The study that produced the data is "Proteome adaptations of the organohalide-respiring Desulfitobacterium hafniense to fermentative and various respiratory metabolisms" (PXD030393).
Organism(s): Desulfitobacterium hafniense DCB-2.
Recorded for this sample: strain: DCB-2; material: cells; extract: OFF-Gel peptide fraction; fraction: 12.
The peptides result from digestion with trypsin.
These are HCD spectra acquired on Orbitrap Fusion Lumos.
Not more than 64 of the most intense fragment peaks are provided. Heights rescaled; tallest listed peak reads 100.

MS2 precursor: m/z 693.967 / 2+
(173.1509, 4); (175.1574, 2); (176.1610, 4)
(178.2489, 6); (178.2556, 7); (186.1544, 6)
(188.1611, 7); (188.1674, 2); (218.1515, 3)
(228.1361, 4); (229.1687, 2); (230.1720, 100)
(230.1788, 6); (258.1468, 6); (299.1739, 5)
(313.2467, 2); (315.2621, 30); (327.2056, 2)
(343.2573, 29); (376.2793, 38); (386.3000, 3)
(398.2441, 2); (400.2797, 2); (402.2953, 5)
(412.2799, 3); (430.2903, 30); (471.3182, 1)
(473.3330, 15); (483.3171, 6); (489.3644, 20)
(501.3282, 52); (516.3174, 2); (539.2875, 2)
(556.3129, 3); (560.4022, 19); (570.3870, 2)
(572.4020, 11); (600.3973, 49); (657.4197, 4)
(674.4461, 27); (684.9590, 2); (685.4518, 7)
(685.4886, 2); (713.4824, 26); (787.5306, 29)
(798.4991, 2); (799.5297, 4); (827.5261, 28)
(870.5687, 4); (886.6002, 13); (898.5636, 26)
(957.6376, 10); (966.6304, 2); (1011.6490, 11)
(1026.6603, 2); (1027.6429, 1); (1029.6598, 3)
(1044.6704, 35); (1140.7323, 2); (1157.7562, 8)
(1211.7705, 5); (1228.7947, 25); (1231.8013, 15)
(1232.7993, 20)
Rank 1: (+229.16)-ISAVLNALK(+229.16)
Posterior probability: 99%
Runners-up: -
PTMs: a TMT 6/10/11-plex tag on the N-terminus and a TMT 6/10/11-plex tag on K9
Formula: C58[13C]8H117N13[15N]2O16
Cleavages seen: 8 of 8
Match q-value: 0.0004
Species: Desulfitobacterium hafniense
Neutral mass: 1385.919 Da
Stretches of unproven order: none
Annotated peaks:
- LN internal, 228.1361
- cleaved tag, 230.1720
- SAV internal, 258.1468
- LNA internal, 299.1739
- a1, 315.2621
- VLN internal, 327.2056
- b1, 343.2573
- y1, 376.2793
- AVLN internal, 398.2441
- a2, 402.2953
- b2-H2O, 412.2799
- b2, 430.2903
- a3, 473.3330
- b3-H2O, 483.3171
- y2, 489.3644
- b3, 501.3282
- y3, 560.4022
- a4, 572.4020
- b4, 600.3973
- y4-NH3, 657.4197
- y4, 674.4461
- precursor-H2O++, 684.9590
- precursor-NH3++, 685.4518
- a5, 685.4886
- b5, 713.4824
- y5, 787.5306
- a6, 799.5297
- b6, 827.5261
- a7, 870.5687
- y6, 886.6002
- b7, 898.5636
- y7, 957.6376
- b8, 1011.6490
- y8-H2O, 1026.6603
- y8-NH3, 1027.6429
- y8, 1044.6704